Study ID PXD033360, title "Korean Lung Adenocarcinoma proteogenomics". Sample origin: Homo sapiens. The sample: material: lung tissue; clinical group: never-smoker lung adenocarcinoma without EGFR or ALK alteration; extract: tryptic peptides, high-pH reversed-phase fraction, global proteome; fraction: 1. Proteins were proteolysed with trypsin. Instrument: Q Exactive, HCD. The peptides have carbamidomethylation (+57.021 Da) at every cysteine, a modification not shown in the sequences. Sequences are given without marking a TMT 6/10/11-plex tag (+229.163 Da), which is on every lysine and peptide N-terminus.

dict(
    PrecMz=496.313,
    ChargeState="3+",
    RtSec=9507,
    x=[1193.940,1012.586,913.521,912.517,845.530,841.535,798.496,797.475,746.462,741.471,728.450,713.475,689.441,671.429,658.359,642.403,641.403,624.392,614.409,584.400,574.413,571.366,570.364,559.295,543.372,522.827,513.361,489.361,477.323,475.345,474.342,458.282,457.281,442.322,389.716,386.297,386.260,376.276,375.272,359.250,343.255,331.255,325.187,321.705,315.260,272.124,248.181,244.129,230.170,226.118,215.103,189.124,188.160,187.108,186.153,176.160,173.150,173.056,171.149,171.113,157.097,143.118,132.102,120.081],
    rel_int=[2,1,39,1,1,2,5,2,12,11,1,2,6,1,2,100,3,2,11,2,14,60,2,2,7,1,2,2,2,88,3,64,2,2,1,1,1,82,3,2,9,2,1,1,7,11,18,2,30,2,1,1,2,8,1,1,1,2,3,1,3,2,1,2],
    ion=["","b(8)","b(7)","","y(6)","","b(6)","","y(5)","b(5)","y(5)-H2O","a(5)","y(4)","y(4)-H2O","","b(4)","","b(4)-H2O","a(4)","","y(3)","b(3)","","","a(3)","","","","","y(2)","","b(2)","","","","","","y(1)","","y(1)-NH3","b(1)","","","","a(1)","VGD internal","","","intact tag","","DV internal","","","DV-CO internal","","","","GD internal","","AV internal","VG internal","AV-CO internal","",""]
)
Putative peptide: IDLAVGDVVK (0.99)
PTMs: only the fixed ones; Theoretical neutral mass: 1485.9172 Da; Backbone bonds with an ion: 9 of 9; Measured neutral mass: 1485.917 Da; Stretches of unproven order: none